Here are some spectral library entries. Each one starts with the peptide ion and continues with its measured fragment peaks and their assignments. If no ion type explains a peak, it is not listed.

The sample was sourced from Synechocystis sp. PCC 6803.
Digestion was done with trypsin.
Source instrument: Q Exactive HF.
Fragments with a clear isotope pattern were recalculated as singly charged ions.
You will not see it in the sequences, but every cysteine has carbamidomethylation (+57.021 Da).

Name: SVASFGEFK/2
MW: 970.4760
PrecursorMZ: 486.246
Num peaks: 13
120.0810 9 imm(F)
129.1021 12 y1-H2O
130.0864 3 y1-NH3
147.1126 5 y1
159.1125 100 a2
187.0714 3 internal-GE
187.1074 27 b2
294.1805 13 y2
334.1400 2 internal-FGE
480.2450 7 y4
627.3133 5 y5
714.3468 9 y6
785.3823 48 y7
Match probability: 0.99

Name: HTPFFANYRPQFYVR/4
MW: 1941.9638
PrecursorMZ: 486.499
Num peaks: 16
110.0715 10 imm(H)
120.0809 100 imm(F)
136.0756 12 imm(Y)
175.1187 15 y1
186.0873 3 internal-AN
239.1134 25 b2
245.1282 3 internal-PF
437.2499 2 y3
465.2239 7 b4-H2O
483.2347 22 b4
584.3192 4 y4
612.2919 9 b5-H2O
809.4294 18 y6
1128.5955 3 y8
1242.6392 7 y9
1313.6744 9 y10
Match probability: 0.99